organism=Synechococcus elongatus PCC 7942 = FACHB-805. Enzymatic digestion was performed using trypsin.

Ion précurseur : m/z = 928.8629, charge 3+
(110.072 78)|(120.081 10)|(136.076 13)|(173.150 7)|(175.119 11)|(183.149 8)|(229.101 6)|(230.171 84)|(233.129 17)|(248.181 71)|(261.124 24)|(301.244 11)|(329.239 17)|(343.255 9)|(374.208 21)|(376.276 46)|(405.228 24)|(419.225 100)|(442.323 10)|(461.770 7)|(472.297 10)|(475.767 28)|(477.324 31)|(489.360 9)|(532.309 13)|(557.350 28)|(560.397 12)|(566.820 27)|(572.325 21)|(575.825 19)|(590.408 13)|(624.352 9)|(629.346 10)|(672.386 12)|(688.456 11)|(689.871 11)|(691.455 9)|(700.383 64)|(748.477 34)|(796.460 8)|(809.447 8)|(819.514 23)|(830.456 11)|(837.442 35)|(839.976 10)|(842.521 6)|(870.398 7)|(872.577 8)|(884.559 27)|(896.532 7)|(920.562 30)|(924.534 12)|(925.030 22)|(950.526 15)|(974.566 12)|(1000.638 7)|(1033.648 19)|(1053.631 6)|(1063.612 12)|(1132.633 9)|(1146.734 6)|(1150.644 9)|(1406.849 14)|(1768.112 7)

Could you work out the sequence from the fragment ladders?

The precursor sits at m/z 928.8629 with charge 3+, so the neutral mass is 2783.567 Da.

Reading the y ions from the C-terminus, with water plus a proton (19.018) as the start:
y1 376.276: +357.258 = K(+229.16)
y2 477.324: +101.048 = T
y3 590.408: +113.084 = L/I
y4 691.455: +101.047 = T
y5 748.477: +57.022 = G
y6 819.514: +71.037 = A
y7 920.562: +101.048 = T
y8 1033.648: +113.086 = L/I
y9 1146.734: +113.086 = L/I
y11 1406.849: +260.115 = a gap that fits L/I + M(+15.99), or P + Y (order open)
Remaining mass between the last y ion and MH+: 1377.73 = an unread stretch

b ions: N-terminus first, starting mass one proton (1.007):
b ion 572.325: +571.318 = an unread stretch
b ion 629.346: +57.021 = G
b ion 700.383: +71.037 = A
b ion 837.442: +137.059 = H
b ion 950.526: +113.084 = L/I
b ion 1063.612: +113.086 = L/I
b ion 1150.644: +87.032 = S

Given the precursor mass, the b ion at 1150.644 and the y ion at 1406.849 break bonds that are 228.09 apart: a gap that fits M + P, or N + N (order open)

These singly charged ions give only part of the sequence: (571.318 Da)GAHLLS(228.09 Da)(260.115 Da)LLTAGTLTK(tmt). Leu and Ile weigh the same, so both are written L.

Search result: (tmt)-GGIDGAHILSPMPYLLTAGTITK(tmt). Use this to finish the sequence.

(tmt)-GGID weighs 571.317, for the gap of 571.318.
PM weighs 228.093, for the gap of 228.09.
PY weighs 260.116, for the gap of 260.115.
Its calculated mass is 2783.566 Da, and the precursor gives 2783.567.

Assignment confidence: almost certain, 99%
What each peak is: 376.276 -> y(1), 477.324 -> y(2), 590.408 -> y(3), 691.455 -> y(4), 748.477 -> y(5), 819.514 -> y(6), 920.562 -> y(7), 1033.648 -> y(8), 1146.734 -> y(9), 1406.849 -> y(11), 974.566 -> y(16)^2+, 572.325 -> b(4), 629.346 -> b(5), 700.383 -> b(6), 837.442 -> b(7), 419.225 -> b(7)^2+, 950.526 -> b(8), 475.767 -> b(8)^2+, 1063.612 -> b(9), 532.309 -> b(9)^2+, 1150.644 -> b(10), 575.825 -> b(10)^2+, 624.352 -> b(11)^2+, 689.871 -> b(12)^2+, 1132.633 -> b(10)-H2O, 566.820 -> b(10)-H2O^2+, 672.386 -> a(6), 809.447 -> a(7), 229.101 -> int(PM), 233.129 -> int(PY-CO), 261.124 -> int(PY), 374.208 -> int(PYL), 110.072 -> Imm-H, 136.076 -> Imm-Y, 230.171 -> whole tag